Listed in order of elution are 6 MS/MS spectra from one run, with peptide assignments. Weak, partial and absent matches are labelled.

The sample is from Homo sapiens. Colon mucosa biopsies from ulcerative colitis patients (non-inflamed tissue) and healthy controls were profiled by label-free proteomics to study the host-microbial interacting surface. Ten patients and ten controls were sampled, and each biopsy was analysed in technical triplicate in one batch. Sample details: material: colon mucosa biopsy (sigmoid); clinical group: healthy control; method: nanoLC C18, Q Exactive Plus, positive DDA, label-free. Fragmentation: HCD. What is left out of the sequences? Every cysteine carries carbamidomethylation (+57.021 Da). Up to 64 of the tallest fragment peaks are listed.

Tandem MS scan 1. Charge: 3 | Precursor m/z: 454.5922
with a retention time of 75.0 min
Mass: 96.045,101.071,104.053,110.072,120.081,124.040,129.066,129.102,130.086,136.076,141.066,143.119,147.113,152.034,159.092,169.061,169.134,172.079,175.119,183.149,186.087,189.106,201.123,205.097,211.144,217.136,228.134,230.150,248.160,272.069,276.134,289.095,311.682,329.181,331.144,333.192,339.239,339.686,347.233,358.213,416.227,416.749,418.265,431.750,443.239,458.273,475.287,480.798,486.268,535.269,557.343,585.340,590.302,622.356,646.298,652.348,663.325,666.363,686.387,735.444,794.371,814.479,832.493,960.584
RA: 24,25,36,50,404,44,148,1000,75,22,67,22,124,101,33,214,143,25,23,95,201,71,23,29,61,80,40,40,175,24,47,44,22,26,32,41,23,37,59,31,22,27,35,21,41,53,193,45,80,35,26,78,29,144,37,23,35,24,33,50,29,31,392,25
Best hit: QCIKPLFGAVTK
Estimated probability: 0.99
Competing matches: none close
Modified residues: only the fixed ones | Chemical formula: C62H104N16O16S | Share of listed intensity explained: 62%
Peak identities: 147.113 = y1 +K; 248.160 = y2 +T; 347.233 = y3 +V; 418.265 = y4 +A; 475.287 = y5 +G; 622.356 = y6 +F; 311.682 = y6++; 735.444 = y7 +L; 832.493 = y8 +P; 416.749 = y8++; 960.584 = y9 +K; 480.798 = y9++; 289.095 = b2 +QC; 129.102 = y1-H2O; 130.086 = y1-NH3; 230.150 = y2-H2O; 201.123 = y4-NH3++; 814.479 = y8-H2O; 272.069 = b2-NH3; 101.071 = a1; 228.134 = int(GAV); 276.134 = int(FGA); 329.181 = int(GAVT); 339.239 = int(IKP); 358.213 = int(PLF); 486.268 = int(PLFGA); 585.340 = int(PLFGAV); 120.081 = imm. F

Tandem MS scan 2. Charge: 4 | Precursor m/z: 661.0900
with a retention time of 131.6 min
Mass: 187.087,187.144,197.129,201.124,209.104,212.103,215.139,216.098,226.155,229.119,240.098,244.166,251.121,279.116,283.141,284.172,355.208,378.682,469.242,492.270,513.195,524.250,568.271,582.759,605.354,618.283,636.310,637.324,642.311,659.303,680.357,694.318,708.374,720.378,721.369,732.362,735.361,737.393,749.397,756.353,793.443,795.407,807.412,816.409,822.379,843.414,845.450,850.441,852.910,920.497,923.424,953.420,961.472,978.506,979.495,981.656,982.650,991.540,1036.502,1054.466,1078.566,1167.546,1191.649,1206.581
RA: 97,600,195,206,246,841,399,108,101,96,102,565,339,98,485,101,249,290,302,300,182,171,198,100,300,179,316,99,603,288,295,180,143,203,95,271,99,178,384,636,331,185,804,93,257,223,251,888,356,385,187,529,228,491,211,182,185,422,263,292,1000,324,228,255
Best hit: LTNAVAHVDDMPNALSALSDLHAHK via the M+1 peak
Estimated probability: 0.90
Competing matches: none close
Modified residues: none | Chemical formula: C113H182N34O37S | Share of listed intensity explained: 35%
Peak identities: 284.172 = y2 +HK; 355.208 = y3 +A; 492.270 = y4 +H; 605.354 = y5 +L; 720.378 = y6 +D; 807.412 = y7 +S; 920.497 = y8 +L; 991.540 = y9 +A; 1078.566 = y10 +S; 1191.649 = y11 +L; 737.393 = y14++ +PNA; 215.139 = b2 +LT; 1036.502 = b10; 1167.546 = b11 +M; 680.357 = y13-NH3++; 197.129 = b2-H2O; 187.144 = a2; 283.141 = int(PNA)

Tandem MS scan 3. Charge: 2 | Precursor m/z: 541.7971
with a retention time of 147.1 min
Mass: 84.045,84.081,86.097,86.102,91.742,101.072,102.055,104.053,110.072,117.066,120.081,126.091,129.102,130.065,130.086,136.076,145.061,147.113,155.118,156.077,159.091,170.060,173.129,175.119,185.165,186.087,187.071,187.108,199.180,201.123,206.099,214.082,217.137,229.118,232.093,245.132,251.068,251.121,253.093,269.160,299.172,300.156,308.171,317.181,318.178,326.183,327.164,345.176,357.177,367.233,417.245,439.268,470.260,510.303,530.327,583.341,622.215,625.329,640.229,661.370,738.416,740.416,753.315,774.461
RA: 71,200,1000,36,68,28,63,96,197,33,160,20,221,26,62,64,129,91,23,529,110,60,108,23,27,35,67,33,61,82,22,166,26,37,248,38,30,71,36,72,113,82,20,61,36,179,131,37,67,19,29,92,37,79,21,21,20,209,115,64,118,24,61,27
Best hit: SGSLIDAIGLH
Estimated probability: 0.99
Competing matches: none close
Modified residues: none | Chemical formula: C47H79N13O16 | Share of listed intensity explained: 62%
Peak identities: 156.077 = y1 +H; 269.160 = y2 +L; 326.183 = y3 +G; 439.268 = y4 +I; 510.303 = y5 +A; 625.329 = y6 +D; 738.416 = y7 +I; 145.061 = b2 +SG; 232.093 = b3 +S; 345.176 = b4 +L; 308.171 = y3-H2O; 417.245 = y8-H2O++; 214.082 = b3-H2O; 327.164 = b4-H2O; 117.066 = a2; 317.181 = a4; 173.129 = int(SL-CO); 187.071 = int(DA); 201.123 = int(SL); 229.118 = int(ID); 300.156 = int(IDA); 357.177 = int(DAIG); 86.097 = imm. L/I; 110.072 = imm. H

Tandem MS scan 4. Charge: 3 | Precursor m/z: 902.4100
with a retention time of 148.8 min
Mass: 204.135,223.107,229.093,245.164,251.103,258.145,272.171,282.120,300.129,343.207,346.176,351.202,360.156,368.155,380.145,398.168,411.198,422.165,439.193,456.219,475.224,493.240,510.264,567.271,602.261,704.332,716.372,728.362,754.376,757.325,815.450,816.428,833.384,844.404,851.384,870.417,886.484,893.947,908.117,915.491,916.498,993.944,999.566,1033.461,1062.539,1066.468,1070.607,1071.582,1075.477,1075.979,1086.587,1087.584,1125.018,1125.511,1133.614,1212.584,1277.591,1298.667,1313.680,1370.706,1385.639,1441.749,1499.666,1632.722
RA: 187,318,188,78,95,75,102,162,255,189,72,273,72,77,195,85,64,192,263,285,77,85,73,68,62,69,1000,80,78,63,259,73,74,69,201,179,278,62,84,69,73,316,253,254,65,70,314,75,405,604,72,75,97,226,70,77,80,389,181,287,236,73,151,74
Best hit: GVNNAVYGIDAMNPSSRDDFTEFGK via the M+1 peak
Estimated probability: 0.65
Competing matches: GVNN(deam)AVYGIDAMNPSSRDDFTEFGK, probability 0.15; GVN(deam)NAVYGIDAMNPSSRDDFTEFGK, probability 0.10
Peak identities for the first candidate: 204.135 = y2 +GK; 351.202 = y3 +F; 728.362 = y6 +FTE; 1385.639 = y12; 1499.666 = y13 +N; 851.384 = y15++ +AM; 993.944 = y18++ +GID; 1075.477 = y19++ +Y; 1125.018 = y20++ +V; 456.219 = b5; 1066.468 = y19-H2O++; 368.155 = b4-NH3; 439.193 = b5-NH3; 300.129 = int(NNA); 1075.979 = y19++ isotope; 1125.511 = y20++ isotope

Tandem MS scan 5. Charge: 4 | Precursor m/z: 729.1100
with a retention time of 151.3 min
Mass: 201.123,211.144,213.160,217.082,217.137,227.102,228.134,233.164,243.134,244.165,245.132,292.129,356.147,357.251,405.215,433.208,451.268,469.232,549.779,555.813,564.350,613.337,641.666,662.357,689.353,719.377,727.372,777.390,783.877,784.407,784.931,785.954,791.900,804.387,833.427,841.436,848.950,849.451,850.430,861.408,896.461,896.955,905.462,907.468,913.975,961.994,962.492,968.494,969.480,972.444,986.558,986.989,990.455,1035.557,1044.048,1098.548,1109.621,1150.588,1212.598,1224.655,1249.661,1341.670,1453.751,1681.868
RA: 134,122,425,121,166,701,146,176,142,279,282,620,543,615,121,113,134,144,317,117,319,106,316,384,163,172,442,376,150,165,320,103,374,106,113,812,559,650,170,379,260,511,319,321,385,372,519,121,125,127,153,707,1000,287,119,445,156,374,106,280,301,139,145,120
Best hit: (carb)-QHYAGKVLYQVEGFVDKNNDLLYR via the M+1 peak
Estimated probability: 0.80
Competing matches: (carb)-Q(deam)HYAGKVLYQVEGFVDKNNDLLYR, probability 0.05
Peak identities for the first candidate: 451.268 = y3 +LYR; 564.350 = y4 +L; 907.468 = y7 +NND; 1035.557 = y8 +K; 1150.588 = y9 +D; 1249.661 = y10 +V; 1453.751 = y12 +GF; 727.372 = y12++; 791.900 = y13++ +E; 1681.868 = y14 +V; 841.436 = y14++; 905.462 = y15++ +Q; 986.989 = y16++ +Y; 662.357 = y5-NH3; 896.461 = y15-H2O++; 896.955 = y15-NH3++; 292.129 = int(YAG); 405.215 = int(LYQ); 433.208 = int(VEGF)

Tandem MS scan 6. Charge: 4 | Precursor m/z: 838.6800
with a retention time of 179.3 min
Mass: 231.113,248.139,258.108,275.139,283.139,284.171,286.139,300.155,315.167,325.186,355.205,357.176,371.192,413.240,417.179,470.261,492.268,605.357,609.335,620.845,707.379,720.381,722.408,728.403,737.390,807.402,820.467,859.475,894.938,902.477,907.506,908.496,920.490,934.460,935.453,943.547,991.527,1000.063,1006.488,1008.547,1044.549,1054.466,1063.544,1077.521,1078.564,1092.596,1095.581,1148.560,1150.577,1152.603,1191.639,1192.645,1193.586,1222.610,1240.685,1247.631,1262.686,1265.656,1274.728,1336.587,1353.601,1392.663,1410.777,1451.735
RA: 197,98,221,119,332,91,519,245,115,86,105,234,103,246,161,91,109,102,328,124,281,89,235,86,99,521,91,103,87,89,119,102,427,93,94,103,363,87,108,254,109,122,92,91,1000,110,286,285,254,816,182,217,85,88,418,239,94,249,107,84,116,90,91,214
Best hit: (ac)-GKKVADALTNAVAHVDDMPNALSALSDLHAHK
Estimated probability: 0.90
Competing matches: none close
Modified residues: acetylation on the N-terminus | Chemical formula: C144H235N43O47S | Share of listed intensity explained: 44%
Peak identities: 284.171 = y2 +HK; 355.205 = y3 +A; 492.268 = y4 +H; 605.357 = y5 +L; 720.381 = y6 +D; 807.402 = y7 +S; 920.490 = y8 +L; 991.527 = y9 +A; 1078.564 = y10 +S; 1191.639 = y11 +L; 1262.686 = y12 +A; 737.390 = y14++ +PN; 413.240 = b8++; 902.477 = y8-H2O; 728.403 = y14-H2O++; 1192.645 = b12-H2O; 258.108 = int(ADA); 283.139 = int(PNA); 286.139 = int(VAD); 300.155 = int(DAL); 357.176 = int(VADA); 371.192 = int(ADAL)